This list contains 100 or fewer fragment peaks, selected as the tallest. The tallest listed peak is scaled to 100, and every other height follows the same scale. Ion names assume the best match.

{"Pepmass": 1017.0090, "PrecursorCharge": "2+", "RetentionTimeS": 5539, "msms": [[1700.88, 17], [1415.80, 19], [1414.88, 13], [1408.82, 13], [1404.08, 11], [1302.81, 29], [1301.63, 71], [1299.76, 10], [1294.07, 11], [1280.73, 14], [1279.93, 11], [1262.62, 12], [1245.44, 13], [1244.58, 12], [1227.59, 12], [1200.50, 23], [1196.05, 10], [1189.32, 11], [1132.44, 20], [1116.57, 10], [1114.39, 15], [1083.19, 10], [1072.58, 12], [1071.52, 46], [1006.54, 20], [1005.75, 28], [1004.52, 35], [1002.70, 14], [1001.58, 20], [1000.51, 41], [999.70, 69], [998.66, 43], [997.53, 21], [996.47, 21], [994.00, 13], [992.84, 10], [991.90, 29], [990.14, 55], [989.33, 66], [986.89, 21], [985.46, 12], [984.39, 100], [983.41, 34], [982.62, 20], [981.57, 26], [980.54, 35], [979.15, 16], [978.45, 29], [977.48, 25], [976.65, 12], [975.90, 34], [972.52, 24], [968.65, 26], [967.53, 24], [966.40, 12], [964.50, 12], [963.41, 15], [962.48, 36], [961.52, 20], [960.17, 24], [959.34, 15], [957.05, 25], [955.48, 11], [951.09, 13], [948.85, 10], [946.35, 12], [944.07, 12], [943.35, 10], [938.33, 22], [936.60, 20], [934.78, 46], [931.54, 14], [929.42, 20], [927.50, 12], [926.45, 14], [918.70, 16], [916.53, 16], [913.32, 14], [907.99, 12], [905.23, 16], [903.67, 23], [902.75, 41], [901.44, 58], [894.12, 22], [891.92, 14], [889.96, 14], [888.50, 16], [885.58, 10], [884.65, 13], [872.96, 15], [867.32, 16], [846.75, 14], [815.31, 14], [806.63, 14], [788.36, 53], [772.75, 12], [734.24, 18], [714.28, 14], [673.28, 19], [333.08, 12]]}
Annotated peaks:
333.08	y3
673.28	y6
788.36	y7
901.44	y8
1000.51	y9
1071.52	y10
1200.50	y11
1301.63	y12
902.75	y17^2
962.48	b9
1132.44	b11
1700.88	b16
714.28	b7-H2O
815.31	b8-H2O
1114.39	b11-H2O
1227.59	b12-H2O
963.41	b9 13C
1001.58	y9 13C
1072.58	y10 13C
1302.81	y12 13C
Peptide: EVAGDM[Oxidation]ITEAVLDQVLGEK
Conf.: very high, 99%
Modified residues: oxidation on M6; Chemical formula: C86H145N21O33S; Mass error: +0.0 ppm; Explained intensity: 26%; Bond coverage: 9 of 18; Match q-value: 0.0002

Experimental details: Digestion was done with trypsin. The method of fragmentation was CID. Low-resolution MS/MS; allow 0.5 m/z on fragment masses.